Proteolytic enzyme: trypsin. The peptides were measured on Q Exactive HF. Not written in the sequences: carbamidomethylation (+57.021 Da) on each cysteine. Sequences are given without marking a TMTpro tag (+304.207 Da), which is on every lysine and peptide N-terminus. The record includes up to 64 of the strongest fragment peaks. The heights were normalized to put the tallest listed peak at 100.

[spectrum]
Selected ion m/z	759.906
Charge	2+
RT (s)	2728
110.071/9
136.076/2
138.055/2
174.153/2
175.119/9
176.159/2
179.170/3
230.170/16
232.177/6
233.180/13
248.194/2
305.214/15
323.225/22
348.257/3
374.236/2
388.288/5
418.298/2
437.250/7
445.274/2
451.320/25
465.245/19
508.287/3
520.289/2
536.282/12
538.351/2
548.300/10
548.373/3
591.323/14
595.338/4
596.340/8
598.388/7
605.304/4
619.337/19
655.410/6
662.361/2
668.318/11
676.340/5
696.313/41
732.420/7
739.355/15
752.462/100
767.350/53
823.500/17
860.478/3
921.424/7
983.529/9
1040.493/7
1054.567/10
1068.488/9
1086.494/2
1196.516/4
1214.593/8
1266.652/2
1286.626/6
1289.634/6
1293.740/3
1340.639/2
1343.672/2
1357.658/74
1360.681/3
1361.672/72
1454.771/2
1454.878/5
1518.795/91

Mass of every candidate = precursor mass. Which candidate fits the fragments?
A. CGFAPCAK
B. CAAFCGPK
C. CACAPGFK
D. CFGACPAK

C, peptide CACAPGFK.

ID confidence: 99%
Ion assignments: [(305.214, "tag ion"), (437.250, "a1"), (451.320, "y1"), (465.245, "b1"), (508.287, "a2"), (536.282, "b2"), (598.388, "y2"), (655.410, "y3"), (668.318, "a3"), (696.313, "b3"), (739.355, "a4"), (752.462, "y4"), (767.350, "b4"), (823.500, "y5"), (921.424, "b6"), (983.529, "y6"), (1040.493, "a7"), (1054.567, "y7"), (1068.488, "b7"), (1518.795, "p")]